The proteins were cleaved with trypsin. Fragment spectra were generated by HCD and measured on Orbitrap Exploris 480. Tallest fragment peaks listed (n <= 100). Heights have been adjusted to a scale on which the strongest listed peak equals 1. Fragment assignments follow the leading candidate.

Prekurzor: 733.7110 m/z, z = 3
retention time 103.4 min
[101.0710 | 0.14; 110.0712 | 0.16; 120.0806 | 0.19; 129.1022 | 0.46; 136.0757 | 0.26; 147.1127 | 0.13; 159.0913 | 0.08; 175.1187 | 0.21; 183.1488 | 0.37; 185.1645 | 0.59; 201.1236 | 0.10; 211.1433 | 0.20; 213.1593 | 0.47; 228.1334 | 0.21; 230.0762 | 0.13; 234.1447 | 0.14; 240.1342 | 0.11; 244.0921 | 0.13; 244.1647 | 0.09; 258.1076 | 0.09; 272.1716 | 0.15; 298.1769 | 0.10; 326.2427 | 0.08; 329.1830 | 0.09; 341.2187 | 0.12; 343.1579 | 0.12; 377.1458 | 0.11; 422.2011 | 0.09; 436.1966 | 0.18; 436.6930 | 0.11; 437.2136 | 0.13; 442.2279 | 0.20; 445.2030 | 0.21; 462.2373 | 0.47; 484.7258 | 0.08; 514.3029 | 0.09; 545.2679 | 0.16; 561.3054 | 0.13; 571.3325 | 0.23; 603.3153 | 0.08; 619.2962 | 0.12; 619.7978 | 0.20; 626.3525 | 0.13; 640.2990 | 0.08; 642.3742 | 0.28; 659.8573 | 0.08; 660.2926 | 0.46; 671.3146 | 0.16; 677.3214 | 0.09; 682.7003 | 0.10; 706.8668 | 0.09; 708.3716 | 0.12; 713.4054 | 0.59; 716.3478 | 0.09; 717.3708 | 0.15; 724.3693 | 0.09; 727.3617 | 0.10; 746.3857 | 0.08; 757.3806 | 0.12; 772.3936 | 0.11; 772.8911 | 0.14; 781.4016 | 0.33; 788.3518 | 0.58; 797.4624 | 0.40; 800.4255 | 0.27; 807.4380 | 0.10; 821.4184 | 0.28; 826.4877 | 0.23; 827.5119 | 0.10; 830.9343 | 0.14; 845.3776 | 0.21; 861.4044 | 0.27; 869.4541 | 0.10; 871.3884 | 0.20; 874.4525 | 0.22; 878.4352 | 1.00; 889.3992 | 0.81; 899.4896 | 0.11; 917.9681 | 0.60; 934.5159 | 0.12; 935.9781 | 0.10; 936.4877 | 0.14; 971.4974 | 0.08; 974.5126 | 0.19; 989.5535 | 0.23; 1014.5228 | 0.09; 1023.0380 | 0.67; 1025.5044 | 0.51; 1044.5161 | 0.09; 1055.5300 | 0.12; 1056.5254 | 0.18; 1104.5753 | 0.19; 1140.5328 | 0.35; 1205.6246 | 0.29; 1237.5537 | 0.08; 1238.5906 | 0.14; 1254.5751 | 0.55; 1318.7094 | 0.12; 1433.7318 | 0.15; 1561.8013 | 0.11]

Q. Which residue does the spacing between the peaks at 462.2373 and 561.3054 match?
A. A gap of 99.0681 fits valine (V), residue mass 99.0684.

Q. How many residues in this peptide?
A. 19 residues in total.

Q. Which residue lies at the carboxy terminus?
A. Lysine [K].

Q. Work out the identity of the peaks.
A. [(147.1127, "y1 +K"), (234.1447, "y2 +S"), (462.2373, "y4 +PM"), (561.3054, "y5 +V"), (708.3716, "y6 +F"), (807.4380, "y7 +V"), (935.9781, "y16++"), (971.4974, "y17++ +A"), (329.1830, "b3 +KEA"), (1055.5300, "b9"), (640.2990, "b11++ +HS"), (746.3857, "b13++ +LV"), (869.4541, "b15++ +FV"), (917.9681, "b16++ +P"), (129.1022, "y1-H2O"), (445.2030, "y4-NH3"), (989.5535, "y9-H2O"), (878.4352, "y15-H2O++"), (240.1342, "b2-H2O"), (110.0712, "Imm-H"), (120.0806, "Imm-F"), (159.0913, "Imm-W"), (936.4877, "y16++ M+1")]

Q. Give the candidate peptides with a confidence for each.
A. KEAPWNTLDHSLVFVPMSK (secure)
Likely co-fragmented peptide: ARDTTDQTPLSSVQDLTDYIAAGNKPR, charge 4, m/z 734.12; its peaks: y1 175.1187, y2 272.1716, b5 545.2679, y5 571.3325, b6 660.2926, y7 713.4054, b7 788.3518, y8 826.4877, b8 889.3992, y10 1104.5753, y11 1205.6246, y12 1318.7094, y13 1433.7318, y14 1561.8013